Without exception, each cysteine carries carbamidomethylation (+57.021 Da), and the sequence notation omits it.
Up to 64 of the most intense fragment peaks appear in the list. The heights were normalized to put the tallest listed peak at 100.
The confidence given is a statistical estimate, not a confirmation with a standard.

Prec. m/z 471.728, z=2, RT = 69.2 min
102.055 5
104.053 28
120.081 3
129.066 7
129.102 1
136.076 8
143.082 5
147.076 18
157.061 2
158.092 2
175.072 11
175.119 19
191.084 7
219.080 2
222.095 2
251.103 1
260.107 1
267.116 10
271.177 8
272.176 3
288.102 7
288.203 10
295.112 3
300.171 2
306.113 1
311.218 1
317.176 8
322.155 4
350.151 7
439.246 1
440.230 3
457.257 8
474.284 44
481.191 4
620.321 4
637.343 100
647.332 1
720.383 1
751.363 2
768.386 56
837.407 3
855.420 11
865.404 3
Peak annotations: 175.119 y1+, 288.203 y2+, 474.284 y3+, 637.343 y4+, 768.386 y5+, 855.420 y6+, 175.072 b2+, 306.113 b3+, 158.092 y1-NH3+, 271.177 y2-NH3+, 457.257 y3-NH3+, 620.321 y4-NH3+, 751.363 y5-NH3+, 837.407 y6-H2O+, 157.061 b2-H2O+, 288.102 b3-H2O+, 147.076 a2+, 191.084 int. SM-CO, 219.080 int. SM, 267.116 int. MY-CO, 272.176 int. WL-CO, 295.112 int. MY, 300.171 int. WL, 322.155 int. YW-CO, 350.151 int. YW, 481.191 int. MYW, 104.053 imm(M), 136.076 imm(Y)
Proposed sequence: SSMYWLR
ID confidence: 99%
Modified residues: none
Molecular formula: C43H63N11O11S
Calculated monoisotopic mass: 941.4429 Da
Backbone bonds with an ion: 6 of 6
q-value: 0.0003
Precursor neutral mass: 941.441 Da
Stretches of unproven order: none

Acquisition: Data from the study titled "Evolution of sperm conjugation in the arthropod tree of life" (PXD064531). Sample conditions: organism: Cuerna striata; material: spermatostyles (pooled from several males); extract: SDS-PAGE gel slice, in-gel tryptic digest; fraction: gel slice 3. Digestion was done with trypsin. Run on Orbitrap Fusion Lumos.